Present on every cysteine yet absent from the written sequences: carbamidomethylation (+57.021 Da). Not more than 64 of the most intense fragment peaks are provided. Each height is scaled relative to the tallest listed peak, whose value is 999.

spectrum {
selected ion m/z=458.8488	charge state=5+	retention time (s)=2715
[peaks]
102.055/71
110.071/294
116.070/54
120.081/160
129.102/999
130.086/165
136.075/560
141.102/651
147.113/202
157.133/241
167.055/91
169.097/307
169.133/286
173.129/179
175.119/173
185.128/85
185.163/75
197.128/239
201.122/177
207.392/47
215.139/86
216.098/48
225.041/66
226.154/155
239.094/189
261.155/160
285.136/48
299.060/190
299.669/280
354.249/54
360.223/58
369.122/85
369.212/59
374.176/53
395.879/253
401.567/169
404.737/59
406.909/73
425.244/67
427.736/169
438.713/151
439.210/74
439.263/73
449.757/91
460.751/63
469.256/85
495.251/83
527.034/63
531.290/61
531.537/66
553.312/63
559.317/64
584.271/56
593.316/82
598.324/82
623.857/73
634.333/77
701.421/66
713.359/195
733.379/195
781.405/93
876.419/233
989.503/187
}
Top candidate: APPKKPDNKEPVLYDTHVNK
How sure: 90%
Modifications: none; Chemical formula: C103H164N28O31; Calculated monoisotopic mass: 2289.2117 Da; Precursor error: -1.8 ppm; Matched intensity: 60%; Cleavages seen: 9 of 19; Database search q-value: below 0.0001; Protein match: Titin (TTN, Q8WZ42); Position in protein: 17080-17099; Protein's organism: Homo sapiens; Neutral mass: 2289.208 Da
Peak labels: 147.113 is y1 | 261.155 is y2 | 360.223 is y3 | 598.324 is y5 | 299.669 is y5^2 | 713.359 is y6 | 876.419 is y7 | 438.713 is y7^2 | 989.503 is y8 | 495.251 is y8^2 | 593.316 is y10^2 | 395.879 is y10^3 | 169.097 is b2 | 129.102 is y1-18 | 130.086 is y1-17 | 141.102 is a2 | 169.133 is int. PV-28 | 197.128 is int. PV | 226.154 is int. PK | 354.249 is int. PKK | 102.055 is immonium E | 110.071 is immonium H | 136.075 is immonium Y

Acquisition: Organisms in this study: Homo sapiens and Mus musculus. The study asks which mitochondrial pathways and regulators change during differentiation and maturation of cardiomyocytes derived from human induced pluripotent stem cells. Mitochondria-enriched protein extracts from cardiomyocytes made from cardiac-fibroblast- or dermal-fibroblast-derived iPSC lines were profiled at several differentiation days (about 12 to 115), and neonatal and adult mouse hearts were profiled for comparison. Sample conditions: material: iPSC-derived cardiomyocytes; time: day 105 of differentiation; extract: mitochondria-enriched protein extract. The digesting enzyme was trypsin. Spectra from Q Exactive.